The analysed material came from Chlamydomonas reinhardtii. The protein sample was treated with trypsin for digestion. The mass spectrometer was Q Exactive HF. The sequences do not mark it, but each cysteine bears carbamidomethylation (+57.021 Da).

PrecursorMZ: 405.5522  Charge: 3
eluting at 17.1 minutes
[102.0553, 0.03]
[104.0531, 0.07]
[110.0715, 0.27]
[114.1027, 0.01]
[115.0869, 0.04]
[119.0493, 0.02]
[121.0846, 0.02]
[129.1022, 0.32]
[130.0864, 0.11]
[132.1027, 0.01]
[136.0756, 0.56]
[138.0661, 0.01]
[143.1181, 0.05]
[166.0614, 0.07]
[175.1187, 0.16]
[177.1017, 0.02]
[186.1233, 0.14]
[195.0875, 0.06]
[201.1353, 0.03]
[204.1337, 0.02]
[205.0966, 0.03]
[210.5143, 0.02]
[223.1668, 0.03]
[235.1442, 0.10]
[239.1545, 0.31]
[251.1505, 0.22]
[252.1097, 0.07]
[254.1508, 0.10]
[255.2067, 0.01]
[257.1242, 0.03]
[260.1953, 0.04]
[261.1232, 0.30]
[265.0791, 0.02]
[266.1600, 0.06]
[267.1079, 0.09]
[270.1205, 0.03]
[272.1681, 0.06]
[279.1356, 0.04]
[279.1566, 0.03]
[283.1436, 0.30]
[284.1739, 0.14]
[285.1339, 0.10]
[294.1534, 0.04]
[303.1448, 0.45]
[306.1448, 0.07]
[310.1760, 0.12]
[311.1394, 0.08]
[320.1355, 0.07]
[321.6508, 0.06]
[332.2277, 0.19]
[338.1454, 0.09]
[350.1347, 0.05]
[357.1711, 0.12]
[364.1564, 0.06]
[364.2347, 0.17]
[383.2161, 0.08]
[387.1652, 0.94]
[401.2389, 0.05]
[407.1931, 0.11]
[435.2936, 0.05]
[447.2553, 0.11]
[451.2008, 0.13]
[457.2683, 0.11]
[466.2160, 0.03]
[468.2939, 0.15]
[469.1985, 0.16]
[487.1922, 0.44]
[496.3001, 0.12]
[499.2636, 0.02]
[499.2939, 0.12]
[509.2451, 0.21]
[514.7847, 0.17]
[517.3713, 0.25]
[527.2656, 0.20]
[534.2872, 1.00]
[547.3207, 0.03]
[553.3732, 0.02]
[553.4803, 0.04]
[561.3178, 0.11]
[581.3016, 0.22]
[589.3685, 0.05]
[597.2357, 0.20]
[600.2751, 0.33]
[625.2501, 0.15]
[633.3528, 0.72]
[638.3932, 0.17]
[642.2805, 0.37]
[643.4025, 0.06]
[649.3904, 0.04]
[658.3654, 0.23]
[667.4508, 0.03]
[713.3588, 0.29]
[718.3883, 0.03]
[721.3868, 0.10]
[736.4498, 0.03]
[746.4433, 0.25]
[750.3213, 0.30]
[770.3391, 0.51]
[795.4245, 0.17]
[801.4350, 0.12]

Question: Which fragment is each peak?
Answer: 332.2277 [y_3]; 447.2553 [y_4]; 534.2872 [y_5]; 633.3528 [y_6]; 746.4433 [y_7]; 311.1394 [b_2]; 129.1022 [y_1-H2O]; 130.0864 [y_1-NH3]; 451.2008 [b_4-H2O]; 283.1436 [a_2]; 306.1448 [internal-FGT]; 401.2389 [internal-TLVS]; 136.0756 [immonium Y]

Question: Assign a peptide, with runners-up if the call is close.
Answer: YFGTLVSDGKK - confident

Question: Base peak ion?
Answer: That's y_5 at m/z 534.2872, in other words the last 5 residues (SDGKK), charge 1+.